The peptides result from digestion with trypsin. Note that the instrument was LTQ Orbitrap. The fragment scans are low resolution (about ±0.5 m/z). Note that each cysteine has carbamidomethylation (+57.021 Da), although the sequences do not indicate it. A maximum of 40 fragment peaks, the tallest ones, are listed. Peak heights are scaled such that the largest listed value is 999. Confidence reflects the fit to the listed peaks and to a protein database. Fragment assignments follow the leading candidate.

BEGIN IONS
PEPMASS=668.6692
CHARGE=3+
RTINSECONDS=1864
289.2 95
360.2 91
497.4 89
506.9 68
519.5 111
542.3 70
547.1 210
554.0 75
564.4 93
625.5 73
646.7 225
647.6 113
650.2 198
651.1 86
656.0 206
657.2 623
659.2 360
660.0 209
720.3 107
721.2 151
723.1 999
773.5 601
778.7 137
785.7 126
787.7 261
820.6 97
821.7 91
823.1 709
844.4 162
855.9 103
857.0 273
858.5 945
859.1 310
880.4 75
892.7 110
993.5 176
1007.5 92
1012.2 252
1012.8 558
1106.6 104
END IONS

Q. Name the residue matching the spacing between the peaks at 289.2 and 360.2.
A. The residue mass of alanine (A) is 71.0, which matches the gap of 71.0.

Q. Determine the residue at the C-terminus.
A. Residue: arginine (R).

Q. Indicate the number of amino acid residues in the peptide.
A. 18 amino acid residues.

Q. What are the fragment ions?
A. 892.7 y8, 993.5 y9, 1106.6 y10, 554.0 y10²⁺, 723.1 y13²⁺, 787.7 y14²⁺, 823.1 y15²⁺, 858.5 y16²⁺, 289.2 b2, 360.2 b3, 657.2 b6, 855.9 b16²⁺, 778.7 y14-H2O²⁺, 542.3 b5-H2O, 880.4 b8-H2O, 497.4 y9²⁺ or b9-H2O²⁺

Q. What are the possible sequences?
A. CQAAEPQIITGSHDTTIR(+6.02) [99%]

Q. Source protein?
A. Pleiotropic regulator 1 (Plrg1, Q922V4), residues 337 to 354.

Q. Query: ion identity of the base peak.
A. m/z 723.1 corresponds to y13²⁺, i.e. the last 13 residues (PQIITGSHDTTIR), charge 2+.

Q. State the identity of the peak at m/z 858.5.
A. Ion y16²⁺ is the peak at m/z 858.5: the last 16 residues (AAEPQIITGSHDTTIR), charge 2+.

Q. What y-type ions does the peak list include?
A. y8, y9, y10, y13, y14, y15 and y16.